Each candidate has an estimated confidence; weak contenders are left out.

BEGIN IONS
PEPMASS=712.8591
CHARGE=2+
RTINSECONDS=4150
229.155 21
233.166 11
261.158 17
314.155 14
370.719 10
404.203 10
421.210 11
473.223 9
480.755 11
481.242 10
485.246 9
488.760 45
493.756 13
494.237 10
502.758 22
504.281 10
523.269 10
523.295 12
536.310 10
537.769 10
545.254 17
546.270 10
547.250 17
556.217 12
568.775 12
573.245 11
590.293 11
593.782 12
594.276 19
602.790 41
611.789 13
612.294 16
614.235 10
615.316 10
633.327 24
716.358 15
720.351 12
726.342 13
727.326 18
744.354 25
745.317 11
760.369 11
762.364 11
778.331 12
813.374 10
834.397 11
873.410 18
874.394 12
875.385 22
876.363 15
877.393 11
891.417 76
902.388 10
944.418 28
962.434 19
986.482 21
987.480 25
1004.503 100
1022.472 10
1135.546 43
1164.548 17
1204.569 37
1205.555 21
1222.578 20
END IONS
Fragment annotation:
y4 421.210
y11 1164.548
b2 +LF 261.158
b4 +DK 504.281
b5 +E 633.327
b6 +S 720.351
b7 +N 834.397
b8 +G 891.417
b9 +L 1004.503
b9^2+ 502.758
b10 +M 1135.546
b11 +S 1222.578
b11^2+ 611.789
b5-18 615.316
b8-18 873.410
b8-17 874.394
b9-18 986.482
b9-17 987.480
b9-18^2+ 493.756
b9-17^2+ 494.237
b11-18 1204.569
b11-17 1205.555
b11-18^2+ 602.790
a2 233.166
b11^2+ 13C 612.294
Peptide: LFDKESNGLMSLA
Certainty: 99%
Competing matches: -
Elemental formula: C62H101N15O21S
Calculated mass: 1423.7017 Da
Precursor error: +1.4 ppm
Bonds covered: 9 of 12
Measured neutral mass: 1423.704 Da
Residues whose order the peaks leave open: L1-F2, D3-K4, L12-A13

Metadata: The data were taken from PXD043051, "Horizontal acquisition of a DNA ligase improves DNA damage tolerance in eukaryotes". Species sampled: Adineta vaga. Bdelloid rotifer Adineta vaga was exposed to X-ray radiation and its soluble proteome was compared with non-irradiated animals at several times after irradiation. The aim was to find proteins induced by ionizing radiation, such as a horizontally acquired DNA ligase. The proteins were cleaved with trypsin. Instrument of acquisition: timsTOF Pro.